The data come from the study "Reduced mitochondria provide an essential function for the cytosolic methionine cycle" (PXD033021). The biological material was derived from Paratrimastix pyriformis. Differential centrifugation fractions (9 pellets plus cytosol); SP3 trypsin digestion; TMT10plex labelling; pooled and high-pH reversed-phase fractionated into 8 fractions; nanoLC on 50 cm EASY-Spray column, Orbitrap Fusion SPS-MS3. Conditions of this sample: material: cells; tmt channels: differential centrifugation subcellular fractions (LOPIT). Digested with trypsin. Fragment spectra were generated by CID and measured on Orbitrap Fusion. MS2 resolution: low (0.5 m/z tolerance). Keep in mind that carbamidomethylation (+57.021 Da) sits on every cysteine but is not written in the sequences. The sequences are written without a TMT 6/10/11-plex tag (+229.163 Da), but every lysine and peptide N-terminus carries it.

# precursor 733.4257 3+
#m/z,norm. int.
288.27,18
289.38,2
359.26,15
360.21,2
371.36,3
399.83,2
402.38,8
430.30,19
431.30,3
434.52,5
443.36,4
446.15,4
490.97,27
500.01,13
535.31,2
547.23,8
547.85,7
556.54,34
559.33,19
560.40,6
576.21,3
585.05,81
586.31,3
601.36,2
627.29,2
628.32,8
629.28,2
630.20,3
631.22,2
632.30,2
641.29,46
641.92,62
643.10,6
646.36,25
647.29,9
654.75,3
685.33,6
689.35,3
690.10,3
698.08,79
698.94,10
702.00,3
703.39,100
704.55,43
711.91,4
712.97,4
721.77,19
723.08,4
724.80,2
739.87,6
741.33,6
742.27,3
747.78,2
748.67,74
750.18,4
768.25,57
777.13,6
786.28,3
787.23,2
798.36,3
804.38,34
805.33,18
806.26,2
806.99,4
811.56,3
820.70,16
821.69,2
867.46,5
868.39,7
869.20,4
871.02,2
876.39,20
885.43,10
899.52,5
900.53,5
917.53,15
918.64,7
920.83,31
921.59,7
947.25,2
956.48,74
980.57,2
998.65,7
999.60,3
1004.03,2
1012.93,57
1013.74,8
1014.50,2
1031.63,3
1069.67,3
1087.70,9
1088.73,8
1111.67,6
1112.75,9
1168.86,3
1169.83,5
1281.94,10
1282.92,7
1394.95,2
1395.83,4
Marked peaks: y2 +LR = 288.27, y3 +A = 359.26, y4 +A = 430.30, y5 +E = 559.33, y6 +S = 646.36, y7 +G = 703.39, y8 +T = 804.38, y9 +L = 917.53, y11 +GI = 1087.70, b2 +TA = 402.38, b7 = 885.43, b8 +L = 998.65, b8++ = 500.01, b9 +L = 1111.67, b9++ = 556.54, b10++ +G = 585.05, b11 +I = 1281.94, b11++ = 641.29, b12 +L = 1394.95, b12++ = 698.08, b13++ +T = 748.67, b15++ +GS = 820.70, b17++ +EA = 920.83, b18++ +A = 956.48, b19++ +L = 1012.93, y7-H2O = 685.33, y9-NH3 = 900.53, b7-H2O = 867.46, b8-H2O = 980.57, b14-H2O++ = 768.25, y3 isotope = 360.21, y4 isotope = 431.30, y5 isotope = 560.40, y6 isotope = 647.29, y7 isotope = 704.55, y8 isotope = 805.33, y9 isotope = 918.64, b8 isotope = 999.60, b11 isotope = 1282.92
Best match: TAPELGSLLGILTGSEAALR
P(correct): 99%
Other possibilities: none close
PTMs: only the fixed ones
Calculated monoisotopic mass: 2197.2521 Da
Matched intensity: 74%
Backbone bonds with an ion: 14 of 19
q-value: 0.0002
Taxon: Paratrimastix pyriformis
Measured neutral mass: 2197.255 Da
Stretches of unproven order: T1-A2, P3-S7